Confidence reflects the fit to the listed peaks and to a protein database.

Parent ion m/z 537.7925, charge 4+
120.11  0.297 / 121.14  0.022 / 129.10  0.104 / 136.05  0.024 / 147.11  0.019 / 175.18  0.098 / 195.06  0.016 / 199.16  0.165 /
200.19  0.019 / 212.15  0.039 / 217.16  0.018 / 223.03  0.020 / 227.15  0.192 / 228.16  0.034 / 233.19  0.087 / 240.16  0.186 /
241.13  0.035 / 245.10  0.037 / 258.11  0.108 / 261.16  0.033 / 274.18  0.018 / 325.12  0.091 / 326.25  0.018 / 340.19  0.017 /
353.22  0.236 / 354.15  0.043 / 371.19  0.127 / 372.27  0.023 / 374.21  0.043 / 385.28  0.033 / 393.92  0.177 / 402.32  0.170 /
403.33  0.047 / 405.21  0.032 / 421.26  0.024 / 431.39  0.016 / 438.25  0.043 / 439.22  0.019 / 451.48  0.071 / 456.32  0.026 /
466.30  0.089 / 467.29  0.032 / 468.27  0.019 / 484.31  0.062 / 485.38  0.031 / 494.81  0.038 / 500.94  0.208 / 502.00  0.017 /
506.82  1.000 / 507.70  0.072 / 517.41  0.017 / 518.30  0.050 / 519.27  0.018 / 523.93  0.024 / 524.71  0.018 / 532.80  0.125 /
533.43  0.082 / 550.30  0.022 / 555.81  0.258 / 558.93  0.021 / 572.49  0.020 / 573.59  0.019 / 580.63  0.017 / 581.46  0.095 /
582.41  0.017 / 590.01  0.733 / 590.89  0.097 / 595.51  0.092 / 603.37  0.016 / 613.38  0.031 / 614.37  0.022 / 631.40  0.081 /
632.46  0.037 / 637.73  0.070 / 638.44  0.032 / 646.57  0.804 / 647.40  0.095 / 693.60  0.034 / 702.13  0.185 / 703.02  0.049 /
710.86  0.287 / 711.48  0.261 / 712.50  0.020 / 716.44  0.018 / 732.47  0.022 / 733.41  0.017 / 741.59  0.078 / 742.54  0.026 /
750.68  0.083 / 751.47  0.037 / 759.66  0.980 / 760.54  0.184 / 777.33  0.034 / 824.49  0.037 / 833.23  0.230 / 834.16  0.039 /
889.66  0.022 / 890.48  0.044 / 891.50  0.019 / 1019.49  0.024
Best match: EQIIFPEINYDRIDKVR
P(correct): 99%
Other candidates: none close
Elemental formula: C97H154N26O29 | Calculated mass: 2147.1375 Da | Precursor mass error: +1.6 ppm | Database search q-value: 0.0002 | From protein: Large ribosomal subunit protein uL5 (rplE, A0A147HZW6) | Observed mass: 2147.141 Da
Assigned peaks: 175.18: y1, 402.32: y3, 532.80: y8^2+, 590.01: y9^2+, 646.57: y10^2+, 710.86: y11^2+, 759.66: y12^2+, 506.82: y12^3+, 833.23: y13^2+, 555.81: y13^3+, 889.66: y14^2+, 258.11: b2, 371.19: b3, 484.31: b4, 631.40: b5, 702.13: y11-H2O^2+, 240.16: b2-H2O, 353.22: b3-H2O, 466.30: b4-H2O, 393.92: y6^2+ or y9^3+, 120.11: imm F, 136.05: imm Y, 372.27: b3 isotope, 403.33: y3 isotope, 632.46: b5 isotope

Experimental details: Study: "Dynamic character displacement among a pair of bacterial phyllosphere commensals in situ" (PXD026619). Organisms in this study: Rhizobium sp. Leaf68 and Sphingomonas sp. Leaf257. Enzyme used for proteolysis: trypsin. The instrument in this experiment was Orbitrap Fusion; ions were fragmented by HCD. Fragment tolerance: 0.5 m/z.